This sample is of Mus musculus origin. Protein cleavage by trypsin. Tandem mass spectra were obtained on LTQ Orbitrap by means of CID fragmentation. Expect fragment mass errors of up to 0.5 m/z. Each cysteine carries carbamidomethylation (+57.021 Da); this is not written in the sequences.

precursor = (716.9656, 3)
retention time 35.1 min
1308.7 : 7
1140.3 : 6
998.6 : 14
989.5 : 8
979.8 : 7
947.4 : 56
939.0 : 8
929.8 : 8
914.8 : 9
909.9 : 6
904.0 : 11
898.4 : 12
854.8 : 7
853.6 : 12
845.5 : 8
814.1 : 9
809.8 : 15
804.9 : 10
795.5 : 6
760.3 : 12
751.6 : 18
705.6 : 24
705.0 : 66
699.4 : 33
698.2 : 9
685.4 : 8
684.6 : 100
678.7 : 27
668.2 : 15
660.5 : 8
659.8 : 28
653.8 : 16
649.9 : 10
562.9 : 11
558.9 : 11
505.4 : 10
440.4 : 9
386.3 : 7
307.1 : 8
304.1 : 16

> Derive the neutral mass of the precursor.
The calculation (m/z − 1.00728) × 3 returns 2147.875 Da.

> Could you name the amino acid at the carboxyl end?
Arginine, R.

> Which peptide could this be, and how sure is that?
GPTSTSVDS[Phospho]IDGT[Phospho]PVRDER, 0.99

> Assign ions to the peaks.
ion	m/z
y2	304.1
y6^2	386.3
y8^2	505.4
y9^2	562.9
y11-H3PO4^2	653.8
prec-H3PO4^3	684.6
y18^3	698.2
y12^2	760.3
y13^2	809.8
y14^2	853.6
y16-H3PO4^2	898.4
y15^2	904.0
b18-H3PO4^2 or y16-NH3^2	939.0
y16^2	947.4
b11	1140.3

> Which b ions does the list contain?
b11.